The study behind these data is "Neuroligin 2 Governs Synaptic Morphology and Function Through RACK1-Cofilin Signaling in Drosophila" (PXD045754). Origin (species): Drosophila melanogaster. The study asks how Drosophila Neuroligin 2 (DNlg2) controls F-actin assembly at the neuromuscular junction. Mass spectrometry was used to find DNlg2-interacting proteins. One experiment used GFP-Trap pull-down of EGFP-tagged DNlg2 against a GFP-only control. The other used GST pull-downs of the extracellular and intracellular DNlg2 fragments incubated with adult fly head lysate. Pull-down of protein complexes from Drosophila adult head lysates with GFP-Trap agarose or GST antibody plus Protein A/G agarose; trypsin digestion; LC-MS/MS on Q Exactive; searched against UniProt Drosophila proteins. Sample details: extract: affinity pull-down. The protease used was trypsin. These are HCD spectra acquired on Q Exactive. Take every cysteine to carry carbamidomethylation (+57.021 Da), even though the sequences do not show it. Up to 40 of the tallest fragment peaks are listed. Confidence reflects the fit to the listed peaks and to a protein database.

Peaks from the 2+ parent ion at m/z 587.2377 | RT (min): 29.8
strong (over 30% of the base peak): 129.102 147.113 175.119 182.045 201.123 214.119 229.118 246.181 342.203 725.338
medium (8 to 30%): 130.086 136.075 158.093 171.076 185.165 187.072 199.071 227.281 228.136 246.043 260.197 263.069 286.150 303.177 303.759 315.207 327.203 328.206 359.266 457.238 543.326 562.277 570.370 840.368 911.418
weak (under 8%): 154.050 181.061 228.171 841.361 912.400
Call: DM(ox)ADYCVQR, almost certain
Modifications: oxidation on M2 | Molecular formula: C46H72N14O18S2 | Explained intensity: 19% | Bonds covered: 6 of 8 | Protein match: Spectrin alpha chain (alpha-Spec, P13395) | Precursor neutral mass: 1172.461 Da | Order not shown by the fragments: D1-M2, C6-V7
Peak identities: Y immonium = 136.075, y(1)-NH3 = 158.093, y(1) = 175.119, b(2)-CH4SO = 199.071, b(2) = 263.069, y(2)-NH3 = 286.150, y(2) = 303.177, y(4) = 562.277, y(5) = 725.338, y(6) = 840.368